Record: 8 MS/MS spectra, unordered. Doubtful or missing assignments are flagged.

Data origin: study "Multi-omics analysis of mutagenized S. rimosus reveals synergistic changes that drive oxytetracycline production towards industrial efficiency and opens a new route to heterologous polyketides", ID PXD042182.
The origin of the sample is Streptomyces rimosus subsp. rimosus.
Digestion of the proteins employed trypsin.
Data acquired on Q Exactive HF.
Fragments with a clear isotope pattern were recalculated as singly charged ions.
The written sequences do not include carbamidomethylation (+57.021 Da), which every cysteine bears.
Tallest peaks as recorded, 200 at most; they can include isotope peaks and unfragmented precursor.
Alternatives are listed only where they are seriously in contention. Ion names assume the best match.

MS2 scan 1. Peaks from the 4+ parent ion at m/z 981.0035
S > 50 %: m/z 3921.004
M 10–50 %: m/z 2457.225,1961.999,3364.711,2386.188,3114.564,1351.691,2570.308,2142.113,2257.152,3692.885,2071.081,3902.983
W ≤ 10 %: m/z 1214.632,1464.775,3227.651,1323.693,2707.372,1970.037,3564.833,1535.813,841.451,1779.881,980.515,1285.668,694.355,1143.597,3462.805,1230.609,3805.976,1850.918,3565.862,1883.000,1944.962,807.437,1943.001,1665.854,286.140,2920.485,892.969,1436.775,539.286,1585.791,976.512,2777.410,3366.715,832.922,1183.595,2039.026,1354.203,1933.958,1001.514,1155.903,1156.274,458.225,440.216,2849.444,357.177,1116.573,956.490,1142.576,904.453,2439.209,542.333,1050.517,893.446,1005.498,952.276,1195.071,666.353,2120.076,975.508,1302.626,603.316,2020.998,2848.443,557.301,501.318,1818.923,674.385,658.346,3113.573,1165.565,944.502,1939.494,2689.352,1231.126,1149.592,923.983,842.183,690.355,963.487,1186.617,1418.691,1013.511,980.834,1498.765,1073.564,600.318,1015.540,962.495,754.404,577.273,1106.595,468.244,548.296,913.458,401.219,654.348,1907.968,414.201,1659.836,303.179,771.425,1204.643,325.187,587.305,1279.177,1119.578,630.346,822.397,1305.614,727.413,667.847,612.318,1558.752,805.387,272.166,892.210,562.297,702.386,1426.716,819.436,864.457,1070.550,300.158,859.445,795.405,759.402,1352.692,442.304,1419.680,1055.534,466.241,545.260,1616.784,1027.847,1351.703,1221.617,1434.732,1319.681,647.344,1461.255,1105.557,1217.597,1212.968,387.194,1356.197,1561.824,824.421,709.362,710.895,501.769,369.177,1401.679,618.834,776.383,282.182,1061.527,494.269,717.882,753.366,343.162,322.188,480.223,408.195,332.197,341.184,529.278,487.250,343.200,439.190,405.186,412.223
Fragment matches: y5 501.318, y7 +PE 727.413, y8 +N 841.451, y9 +D 956.490, y14 1498.765, y15 +S 1585.791, y16^3+ +V 562.297, y18 +VV 1883.000, y19 +S 1970.037, y20 +T 2071.081, y21 +A 2142.113, y22 +D 2257.152, y23 +E 2386.188, y24 +A 2457.225, y25 +L 2570.308, y25^2+ 1285.668, y26 +H 2707.372, y29 +AAA 2920.485, y31 +GH 3114.564, y32 +I 3227.651, y33 +H 3364.711, y35 +TV 3564.833, y37 +GA 3692.885, y37^4+ 923.983, y38 +L 3805.976, b3 +DLG 286.140, b4 +A 357.177, b5 +T 458.225, b7 +VH 694.355, b8 +I 807.437, b9 +G 864.457, b10 +H 1001.514, b12 +AA 1143.597, b13 +A 1214.632, b14 +H 1351.691, b15 +L 1464.775, b16 +A 1535.813, b18 +ED 1779.881, b19 +A 1850.918, y8-NH3 824.421, y8-H2O^2+ 412.223, y24-H2O 2439.209, y26-H2O 2689.352, b5-H2O 440.216, b6-H2O 539.286, b16-H2O^2+ 759.402, b20-H2O 1933.958, b21-H2O 2020.998, b22-H2O 2120.076, a7 666.353, a14 1323.693, a15 1436.775, prec 3921.004, int(ATV) 272.166, int(AHL) 322.188, int(LGAT) 343.200, b14 13C 1352.692, y35 13C 3565.862
ID: DLGATVHIGHAAAHLAEDATSVVVSSAIRDDNPELAAAR, secure
Modifications: none | Molecular formula: C166H270N52O58 | Cleavages seen: 27 of 38

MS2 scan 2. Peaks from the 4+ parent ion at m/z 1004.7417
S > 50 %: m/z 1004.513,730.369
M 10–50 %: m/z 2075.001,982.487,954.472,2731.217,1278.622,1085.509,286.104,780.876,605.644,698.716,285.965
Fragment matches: y6 730.369, y19^2+ 982.487, y20-NH3 2075.001, b3-H2O 286.104
ID: DTSINYQPTGSGAGITTFLQGQTAFAGSDSALKPEEVEK, uncertain

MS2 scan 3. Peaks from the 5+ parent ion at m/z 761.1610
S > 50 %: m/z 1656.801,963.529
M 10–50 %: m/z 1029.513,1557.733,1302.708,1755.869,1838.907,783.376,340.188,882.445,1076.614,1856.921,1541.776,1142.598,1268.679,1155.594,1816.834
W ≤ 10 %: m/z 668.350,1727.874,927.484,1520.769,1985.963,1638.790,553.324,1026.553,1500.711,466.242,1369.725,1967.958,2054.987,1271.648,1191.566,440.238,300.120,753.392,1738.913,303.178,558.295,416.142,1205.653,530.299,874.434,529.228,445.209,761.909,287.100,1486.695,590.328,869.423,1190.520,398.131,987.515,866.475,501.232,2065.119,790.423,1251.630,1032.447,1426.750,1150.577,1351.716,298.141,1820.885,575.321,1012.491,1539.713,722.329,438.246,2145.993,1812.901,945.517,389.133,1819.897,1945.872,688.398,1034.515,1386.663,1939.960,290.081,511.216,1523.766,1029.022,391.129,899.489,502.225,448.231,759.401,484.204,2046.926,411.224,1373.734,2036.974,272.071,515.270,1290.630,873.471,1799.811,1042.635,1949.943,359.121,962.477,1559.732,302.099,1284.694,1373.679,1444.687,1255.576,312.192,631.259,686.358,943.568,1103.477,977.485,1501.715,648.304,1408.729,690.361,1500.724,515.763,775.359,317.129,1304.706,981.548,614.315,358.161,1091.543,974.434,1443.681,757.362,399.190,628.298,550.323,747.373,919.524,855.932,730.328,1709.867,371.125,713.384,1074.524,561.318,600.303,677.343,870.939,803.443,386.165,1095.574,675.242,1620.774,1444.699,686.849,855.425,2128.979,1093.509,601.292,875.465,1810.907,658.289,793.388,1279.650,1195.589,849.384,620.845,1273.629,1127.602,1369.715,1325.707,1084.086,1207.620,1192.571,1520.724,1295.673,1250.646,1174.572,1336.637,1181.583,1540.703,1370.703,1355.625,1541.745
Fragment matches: y2 +QR 303.178, y3 +H 440.238, y4 +L 553.324, y5 +D 668.350, y6 +D 783.376, y7 +V 882.445, y8 +F 1029.513, y9 +I 1142.598, y10 +E 1271.648, y11 +D 1386.663, y12 +G 1443.681, y13 +G 1500.711, y14 +G 1557.733, y16 +CV 1816.834, y17 +E 1945.872, y18 +T 2046.926, b5 466.242, b8 +PGG 677.343, b9 +I 790.423, b10 +H 927.484, b11 +V 1026.553, b12 +E 1155.594, b13 +L 1268.679, b14 +T 1369.725, b15 +G 1426.750, b16 +D 1541.776, b17 +D 1656.801, b18 +V 1755.869, b19 +T 1856.921, b20 +E 1985.963, b21 +C 2145.993, y8-NH3 1012.491, y14-H2O 1539.713, y16-NH3 1799.811, y19-NH3 2128.979, b5-H2O 448.231, b14-H2O 1351.716, b15-H2O 1408.729, b16-H2O 1523.766, b17-H2O 1638.790, b19-H2O 1838.907, b20-H2O 1967.958, a5 438.246, a10 899.489, a12 1127.602, a18 1727.874, int(EC-H2O) 272.071, int(GGGD) 287.100, int(EC) 290.081, int(GDE) 302.099, int(CVG) 317.129, int(DEI) 358.161, int(GGDE) 359.121, int(TGDD) 389.133, int(TEC) 391.129, int(PGGIHV) 561.318, y12 13C 1444.687, y12 13C 1444.699, y13 13C 1501.715, y14-H2O 13C 1540.703
ID: GLGTHPGGIHVELTGDDVTECVGGGDEIFVDDLHQR, secure
Modifications: only the fixed ones | Molecular formula: C161H249N47O58S | Cleavages seen: 28 of 35

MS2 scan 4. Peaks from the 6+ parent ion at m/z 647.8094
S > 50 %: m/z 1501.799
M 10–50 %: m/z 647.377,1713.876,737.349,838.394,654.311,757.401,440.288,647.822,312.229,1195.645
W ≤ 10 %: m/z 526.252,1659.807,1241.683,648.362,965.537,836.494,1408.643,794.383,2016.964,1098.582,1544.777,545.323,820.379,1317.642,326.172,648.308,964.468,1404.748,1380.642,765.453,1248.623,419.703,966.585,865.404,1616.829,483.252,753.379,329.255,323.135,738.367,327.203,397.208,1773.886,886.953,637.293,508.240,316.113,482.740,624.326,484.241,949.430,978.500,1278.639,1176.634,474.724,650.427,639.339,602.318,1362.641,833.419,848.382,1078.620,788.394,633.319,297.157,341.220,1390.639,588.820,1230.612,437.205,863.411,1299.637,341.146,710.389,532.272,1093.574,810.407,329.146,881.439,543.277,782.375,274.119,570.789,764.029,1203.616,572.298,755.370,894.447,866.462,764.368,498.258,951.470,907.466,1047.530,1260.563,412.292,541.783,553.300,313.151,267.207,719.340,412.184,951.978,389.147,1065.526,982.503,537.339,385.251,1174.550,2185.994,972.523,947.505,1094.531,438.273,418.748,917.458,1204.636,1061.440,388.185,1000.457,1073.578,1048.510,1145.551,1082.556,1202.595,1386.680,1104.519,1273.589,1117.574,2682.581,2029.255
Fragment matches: y4 545.323, y6 +PD 757.401, y14 1544.777, y15 +D 1659.807, y16^2+ +L 886.953, y17^2+ +E 951.470, y18 +D 2016.964, y20^2+ +SW 1145.551, y20^3+ 764.029, b9 1047.530, b12 +GSG 1248.623, b13 +C 1408.643, y18-NH3^2+ 1000.457, y19-NH3 2185.994, y25-H2O^2+ 1380.642, b12-H2O 1230.612, b13-H2O 1390.639, y20^3+ 13C 764.368, y17^2+ 13C 951.978
ID: EVLGNHHFLGSGCLASWDELDAGHRPGPDPDWLAR, probable
Modifications: only the fixed ones | Molecular formula: C171H249N51O52S | Cleavages seen: 11 of 34

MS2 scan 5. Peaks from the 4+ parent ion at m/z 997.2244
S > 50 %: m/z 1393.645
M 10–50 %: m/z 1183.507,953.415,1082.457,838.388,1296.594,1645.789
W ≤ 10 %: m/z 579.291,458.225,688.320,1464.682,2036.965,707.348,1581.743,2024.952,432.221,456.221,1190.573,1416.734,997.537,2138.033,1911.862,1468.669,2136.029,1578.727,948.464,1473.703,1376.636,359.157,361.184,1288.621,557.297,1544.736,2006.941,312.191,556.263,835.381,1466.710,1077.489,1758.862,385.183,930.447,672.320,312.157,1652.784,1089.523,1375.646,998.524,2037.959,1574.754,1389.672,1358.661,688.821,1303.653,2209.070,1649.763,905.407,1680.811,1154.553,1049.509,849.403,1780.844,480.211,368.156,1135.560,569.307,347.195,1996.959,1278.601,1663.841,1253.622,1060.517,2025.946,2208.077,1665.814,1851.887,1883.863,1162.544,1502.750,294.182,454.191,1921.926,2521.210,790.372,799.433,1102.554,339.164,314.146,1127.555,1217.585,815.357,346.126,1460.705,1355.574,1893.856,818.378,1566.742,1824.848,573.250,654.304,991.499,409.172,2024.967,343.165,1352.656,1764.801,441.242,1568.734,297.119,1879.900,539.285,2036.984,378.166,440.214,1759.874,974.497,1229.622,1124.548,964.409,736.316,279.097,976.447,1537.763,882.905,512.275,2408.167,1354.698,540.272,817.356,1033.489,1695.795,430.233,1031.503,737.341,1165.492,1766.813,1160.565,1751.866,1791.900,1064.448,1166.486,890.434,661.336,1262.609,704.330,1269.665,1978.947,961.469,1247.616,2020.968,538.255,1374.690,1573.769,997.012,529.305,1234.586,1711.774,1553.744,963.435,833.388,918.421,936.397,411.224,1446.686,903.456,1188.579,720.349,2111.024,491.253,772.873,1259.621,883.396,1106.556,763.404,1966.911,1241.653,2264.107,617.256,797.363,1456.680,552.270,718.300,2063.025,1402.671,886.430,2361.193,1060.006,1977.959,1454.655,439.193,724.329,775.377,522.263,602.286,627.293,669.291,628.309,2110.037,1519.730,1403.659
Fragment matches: y3 +EGR 361.184, y4 +A 432.221, y5 +F 579.291, y6 +Q 707.348, y7 +M 838.388, y8 +D 953.415, y9 +E 1082.457, y10 +T 1183.507, y11 +L 1296.594, y12 +P 1393.645, y13 +A 1464.682, y14 +N 1578.727, y15 +A 1649.763, b4 458.225, b5 +V 557.297, b6 +D 672.320, b7 +Y 835.381, b8 +L 948.464, b9 +T 1049.509, b15 1764.801, b15^2+ 882.905, b16 +F 1911.862, b17 +L 2024.952, b18 +I 2138.033, b21 +AQA 2408.167, b28^2+ 1574.754, y8-NH3 936.397, y9-H2O 1064.448, y10-H2O 1165.492, y12-H2O 1375.646, y12-H2O^2+ 688.320, y13-NH3^2+ 724.329, b3-H2O 312.157, b4-H2O 440.214, b5-H2O 539.285, b5-NH3 540.272, b9-H2O 1031.503, b10-H2O 1102.554, b16-H2O 1893.856, b17-H2O 2006.941, b18-H2O^2+ 1060.517, b20-NH3^2+ 1160.565, b23-NH3^2+ 1288.621, b30-NH3^2+ 1695.795, a4 430.233, a5 529.305, a16 1883.863, a17 1996.959, a18 2110.037, int(DY) 279.097, int(PLT-H2O) 294.182, int(PLT) 312.191, int(QAN) 314.146, int(QVD) 343.165, int(TED) 346.126, int(TEQ) 359.157, int(VDY) 378.166, int(AQAN) 385.183, int(PLTE) 441.242, int(VDYL) 491.253, int(PLTED) 556.263, y12-H2O^2+ 13C 688.821, b15^2+ 13C 883.396, y10-H2O 13C 1166.486, y12-H2O 13C 1376.636, b17 13C 2025.946, a18 13C 2111.024
ID: VTEQVDYLTADEEDRFLIAQANAPLTEDMQFAEGR, secure
Modifications: none | Molecular formula: C172H265N45O62S | Cleavages seen: 23 of 34

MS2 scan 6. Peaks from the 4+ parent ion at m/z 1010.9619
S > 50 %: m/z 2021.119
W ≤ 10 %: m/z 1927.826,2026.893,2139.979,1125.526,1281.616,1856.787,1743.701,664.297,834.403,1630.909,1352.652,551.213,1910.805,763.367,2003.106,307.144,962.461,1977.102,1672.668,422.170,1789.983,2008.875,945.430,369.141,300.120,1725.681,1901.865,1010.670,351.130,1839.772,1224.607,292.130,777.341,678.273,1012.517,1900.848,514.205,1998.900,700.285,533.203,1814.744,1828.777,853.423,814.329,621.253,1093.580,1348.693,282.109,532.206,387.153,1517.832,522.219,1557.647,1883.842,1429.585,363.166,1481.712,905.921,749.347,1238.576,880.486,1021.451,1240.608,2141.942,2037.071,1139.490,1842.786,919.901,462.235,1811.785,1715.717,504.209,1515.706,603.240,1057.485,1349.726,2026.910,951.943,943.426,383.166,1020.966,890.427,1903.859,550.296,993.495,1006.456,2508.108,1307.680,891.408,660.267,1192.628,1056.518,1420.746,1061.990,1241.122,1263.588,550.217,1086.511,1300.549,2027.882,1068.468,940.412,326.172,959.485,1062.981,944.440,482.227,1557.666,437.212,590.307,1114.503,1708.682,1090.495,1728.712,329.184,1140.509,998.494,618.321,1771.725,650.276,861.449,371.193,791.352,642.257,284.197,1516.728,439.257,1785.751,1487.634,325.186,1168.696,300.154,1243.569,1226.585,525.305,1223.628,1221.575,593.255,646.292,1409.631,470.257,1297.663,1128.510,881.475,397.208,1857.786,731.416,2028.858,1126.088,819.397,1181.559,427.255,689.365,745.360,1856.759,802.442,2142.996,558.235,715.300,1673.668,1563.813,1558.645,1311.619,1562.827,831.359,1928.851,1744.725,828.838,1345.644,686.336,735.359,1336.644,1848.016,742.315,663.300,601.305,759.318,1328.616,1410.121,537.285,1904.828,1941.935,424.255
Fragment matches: y2 +CK 307.144, y3 +D 422.170, y4 +E 551.213, y5 +I 664.297, y6 +V 763.367, y7 +A 834.403, y8 +Q 962.461, y9 +Y 1125.526, y11 +GV 1281.616, y12 +A 1352.652, y13 +Y 1515.706, y17 1901.865, b4 383.166, b5 +M 514.205, b6 +W 700.285, b7 +N 814.329, b11 1300.549, b12 +E 1429.585, b12^2+ 715.300, b13 +Q 1557.647, b14 +D 1672.668, b15 +A 1743.701, b16 +L 1856.787, b17 +A 1927.826, b18 +V 2026.893, b19 +I 2139.979, y4-H2O 533.203, y5-H2O 646.292, y6-H2O 745.360, y8-NH3 945.430, y17-H2O 1883.842, b11-NH3^2+ 642.257, b15-H2O 1725.681, b16-NH3 1839.772, b17-NH3 1910.805, b18-H2O 2008.875, b23-H2O 2508.108, a15 1715.717, a16 1828.777, a18 1998.900, prec-H2O^4+ 1006.456, int(PDS-H2O) 282.109, int(LAV) 284.197, int(YAG) 292.130, int(PDS) 300.120, int(DAL) 300.154, int(IPD) 326.172, int(YQA) 363.166, int(DALA) 371.193, int(PDSS) 387.153, int(VYQA) 462.235, int(PDSSY) 550.217, int(PDSSYA) 621.253, y13 13C 1516.728, b13 13C 1558.645, b14 13C 1673.668, b15 13C 1744.725, b16 13C 1857.786, b17 13C 1928.851, b18 13C 2027.882, b18 13C2 2028.858
ID: TSGHMWNKDDQEQDALAVIPDSSYAGVYQAVIEDCK, probable
Modifications: only the fixed ones | Molecular formula: C173H262N46O62S2 | Cleavages seen: 24 of 35

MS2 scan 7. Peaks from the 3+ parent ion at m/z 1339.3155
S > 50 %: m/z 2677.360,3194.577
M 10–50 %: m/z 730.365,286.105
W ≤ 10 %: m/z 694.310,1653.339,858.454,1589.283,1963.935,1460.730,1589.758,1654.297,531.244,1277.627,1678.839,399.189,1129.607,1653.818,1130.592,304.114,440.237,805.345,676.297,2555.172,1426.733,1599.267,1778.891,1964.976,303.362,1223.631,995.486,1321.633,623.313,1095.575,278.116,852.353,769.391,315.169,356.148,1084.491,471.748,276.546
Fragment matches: y6 730.365, y7 +K 858.454, y10 +SAL 1129.607, y17 1778.891, y19 +GQ 1963.935, y24^2+ 1277.627, y28^2+ 1426.733, y32 3194.577, b3 +DTS 304.114, b5 +IN 531.244, b6 +Y 694.310, y15-NH3 1589.758, y32-NH3^2+ 1589.283, y33-NH3^2+ 1653.339, b3-H2O 286.105, b4-H2O 399.189, b6-H2O 676.297, b7-NH3 805.345, int(NY) 278.116, int(SIN) 315.169, int(PEE) 356.148, y10 13C 1130.592, y33-NH3^2+ 13C 1653.818, y33-NH3^2+ 13C2 1654.297
ID: DTSINYQPTGSGAGITTFLQGQTAFAGSDSALKPEEVEK, probable
Modifications: none | Molecular formula: C174H271N45O64 | Cleavages seen: 11 of 38

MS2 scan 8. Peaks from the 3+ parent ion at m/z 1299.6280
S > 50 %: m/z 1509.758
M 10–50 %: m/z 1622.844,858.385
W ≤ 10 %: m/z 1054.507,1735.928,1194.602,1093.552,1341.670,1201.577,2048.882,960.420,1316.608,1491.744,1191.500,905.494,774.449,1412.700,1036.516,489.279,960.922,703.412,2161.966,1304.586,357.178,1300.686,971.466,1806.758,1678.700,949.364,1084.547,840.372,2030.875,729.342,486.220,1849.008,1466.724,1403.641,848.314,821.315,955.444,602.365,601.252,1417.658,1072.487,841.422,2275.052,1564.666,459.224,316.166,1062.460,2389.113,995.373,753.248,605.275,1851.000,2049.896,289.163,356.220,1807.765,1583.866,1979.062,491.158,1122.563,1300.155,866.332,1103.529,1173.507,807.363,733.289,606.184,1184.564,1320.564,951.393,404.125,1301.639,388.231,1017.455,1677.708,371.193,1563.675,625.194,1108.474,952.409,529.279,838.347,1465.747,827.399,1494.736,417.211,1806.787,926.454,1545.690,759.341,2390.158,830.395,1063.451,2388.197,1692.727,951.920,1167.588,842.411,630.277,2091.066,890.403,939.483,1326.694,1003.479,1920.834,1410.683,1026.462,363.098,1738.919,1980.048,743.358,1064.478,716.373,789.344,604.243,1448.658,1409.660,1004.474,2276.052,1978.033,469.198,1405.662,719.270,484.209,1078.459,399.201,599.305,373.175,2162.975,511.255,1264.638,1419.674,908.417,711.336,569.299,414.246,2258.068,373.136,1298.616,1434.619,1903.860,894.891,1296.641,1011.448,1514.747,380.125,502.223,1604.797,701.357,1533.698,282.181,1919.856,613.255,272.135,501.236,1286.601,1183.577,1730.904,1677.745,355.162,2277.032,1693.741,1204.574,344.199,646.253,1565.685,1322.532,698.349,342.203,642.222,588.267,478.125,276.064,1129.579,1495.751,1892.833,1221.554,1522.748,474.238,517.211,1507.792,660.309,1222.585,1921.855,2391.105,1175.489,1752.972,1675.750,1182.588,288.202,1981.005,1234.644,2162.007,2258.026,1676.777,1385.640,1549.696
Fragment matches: y2 +NR 289.163, y3 +V 388.231, y4 +T 489.279, y5 +L 602.365, y6 +T 703.412, y7 +A 774.449, y8 +M 905.494, y10 +GM 1093.552, y11 +T 1194.602, y12 +F 1341.670, y13 +A 1412.700, y14 +P 1509.758, y15 +L 1622.844, y16 +L 1735.928, y17 +I 1849.008, b3 +DLQ 357.178, b4 +E 486.220, b5 +D 601.252, b6 +K 729.342, b7 +E 858.385, b8 +P 955.444, b9 +V 1054.507, b10 +F 1201.577, b11 +D 1316.608, b12 +S 1403.641, b13 +C 1563.675, b14 +D 1678.700, b15 +Q 1806.758, b16 +L 1919.856, b16^2+ 960.420, b17 +E 2048.882, b18 +I 2161.966, b19 +L 2275.052, y2-NH3 272.135, y13-NH3^2+ 698.349, y14-H2O 1491.744, b4-NH3 469.198, b6-H2O 711.336, b7-H2O 840.372, b10-H2O 1183.577, b17-H2O 2030.875, b18-H2O^2+ 1072.487, b19-NH3 2258.026, a6 701.357, a7 830.395, int(CD) 276.064, int(LPA) 282.181, int(PAF) 316.166, int(PVF) 344.199, int(EDK-H2O) 355.162, int(LEI) 356.220, int(DSC) 363.098, int(LQE) 371.193, int(QED) 373.136, int(EDK) 373.175, int(CDQ) 404.125, int(PAFT) 417.211, int(PVFD) 459.224, int(PAFTG) 474.238, int(DSCD) 478.125, int(SCDQ) 491.158, int(QEDK) 501.236, int(EDKE) 502.223, int(CDQL) 517.211, int(PAFTGM) 605.275, b16^2+ 13C 960.922, b13 13C 1564.666, b13 13C2 1565.685, b15 13C 1807.765, b16 13C 1920.834, b16 13C2 1921.855, b17 13C 2049.896, b18 13C 2162.975, b19 13C 2276.052, b19 13C2 2277.032
ID: DLQEDKEPVFDSCDQLEILLPAFTGMMATLTVNR, secure
Modifications: only the fixed ones | Molecular formula: C169H270N42O57S3 | Cleavages seen: 29 of 33